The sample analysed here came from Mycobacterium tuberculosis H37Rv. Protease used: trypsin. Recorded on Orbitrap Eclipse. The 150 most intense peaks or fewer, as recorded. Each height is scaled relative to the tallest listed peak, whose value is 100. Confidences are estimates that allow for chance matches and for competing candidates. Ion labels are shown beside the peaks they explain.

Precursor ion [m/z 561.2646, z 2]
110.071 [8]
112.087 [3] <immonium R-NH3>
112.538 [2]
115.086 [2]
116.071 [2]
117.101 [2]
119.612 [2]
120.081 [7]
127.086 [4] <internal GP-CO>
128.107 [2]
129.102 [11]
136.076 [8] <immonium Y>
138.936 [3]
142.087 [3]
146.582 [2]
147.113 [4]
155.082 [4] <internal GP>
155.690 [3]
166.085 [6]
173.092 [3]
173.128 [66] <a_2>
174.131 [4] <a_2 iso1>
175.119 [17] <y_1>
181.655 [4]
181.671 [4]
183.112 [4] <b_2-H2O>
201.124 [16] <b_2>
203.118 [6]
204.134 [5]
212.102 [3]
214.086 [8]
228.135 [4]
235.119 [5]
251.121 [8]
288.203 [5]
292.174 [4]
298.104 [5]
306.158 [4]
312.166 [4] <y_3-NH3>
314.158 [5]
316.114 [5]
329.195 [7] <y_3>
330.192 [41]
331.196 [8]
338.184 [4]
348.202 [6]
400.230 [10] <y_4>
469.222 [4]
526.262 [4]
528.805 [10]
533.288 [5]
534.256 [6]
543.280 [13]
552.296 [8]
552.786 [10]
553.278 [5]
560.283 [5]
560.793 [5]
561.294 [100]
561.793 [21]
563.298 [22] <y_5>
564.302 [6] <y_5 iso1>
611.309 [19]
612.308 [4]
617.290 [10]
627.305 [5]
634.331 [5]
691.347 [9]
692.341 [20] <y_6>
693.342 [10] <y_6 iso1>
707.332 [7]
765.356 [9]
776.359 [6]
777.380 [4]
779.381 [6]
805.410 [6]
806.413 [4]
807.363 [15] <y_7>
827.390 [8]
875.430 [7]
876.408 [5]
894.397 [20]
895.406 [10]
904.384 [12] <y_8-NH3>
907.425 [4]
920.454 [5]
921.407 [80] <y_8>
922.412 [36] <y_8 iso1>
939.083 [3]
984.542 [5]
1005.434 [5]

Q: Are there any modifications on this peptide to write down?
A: No, there is none to report.

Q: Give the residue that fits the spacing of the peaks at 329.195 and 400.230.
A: The interval measures 71.035 and matches alanine (A), residue mass 71.037.

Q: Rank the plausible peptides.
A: TVNDEYAGPR
Confidence: 99%
Other possibilities: none

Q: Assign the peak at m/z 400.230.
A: m/z 400.230 represents y_4, namely the last 4 residues (AGPR), charge 1+.

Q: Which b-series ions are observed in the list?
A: b2.

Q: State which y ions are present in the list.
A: y1, y3, y4, y5, y6, y7 and y8.

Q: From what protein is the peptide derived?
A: Uncharacterized HTH-type transcriptional regulator Rv0043c (Rv0043c, P9WMG9), residues 135 to 144.